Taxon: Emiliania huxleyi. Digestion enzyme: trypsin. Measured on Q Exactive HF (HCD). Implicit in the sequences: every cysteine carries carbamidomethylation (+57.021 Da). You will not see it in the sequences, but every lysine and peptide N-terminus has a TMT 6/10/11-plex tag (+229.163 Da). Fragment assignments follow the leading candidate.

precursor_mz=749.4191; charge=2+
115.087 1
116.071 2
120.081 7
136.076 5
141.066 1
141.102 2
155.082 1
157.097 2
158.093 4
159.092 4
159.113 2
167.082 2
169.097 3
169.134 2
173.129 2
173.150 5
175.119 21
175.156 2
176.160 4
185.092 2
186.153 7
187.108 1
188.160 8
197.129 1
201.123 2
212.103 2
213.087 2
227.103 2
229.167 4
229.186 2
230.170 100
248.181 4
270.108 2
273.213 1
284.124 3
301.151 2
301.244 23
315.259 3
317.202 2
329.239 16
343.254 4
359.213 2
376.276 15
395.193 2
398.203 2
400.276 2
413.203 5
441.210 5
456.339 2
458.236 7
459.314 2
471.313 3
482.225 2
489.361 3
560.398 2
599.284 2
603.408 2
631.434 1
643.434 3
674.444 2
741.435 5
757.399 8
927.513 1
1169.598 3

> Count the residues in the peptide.
11 amino acid residues.

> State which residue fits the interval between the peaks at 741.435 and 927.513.
The residue matching the gap of 186.078 is tryptophan (W), residue mass 186.079.

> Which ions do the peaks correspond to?
158.093 y1-NH3
159.092 immonium W
175.119 y1
230.170 cleaved tag
284.124 int PAD
301.244 a1
329.239 b1
413.203 int PSLD
441.210 y4-NH3
458.236 y4
599.284 int PSLDW
741.435 b5
757.399 y6
927.513 b6
1169.598 y10

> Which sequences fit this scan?
VPSLDWIPADR (prob. 0.98)

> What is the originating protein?
phosphoserine transaminase (EHUX00137_LOCUS9078, A0A7S3W4U6), residues 179 to 189 (not unique: other genes encoding it, 2).

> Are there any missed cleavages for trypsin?
No site was missed.

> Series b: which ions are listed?
b1, b5 and b6.

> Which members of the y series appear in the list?
y1, y4, y6 and y10.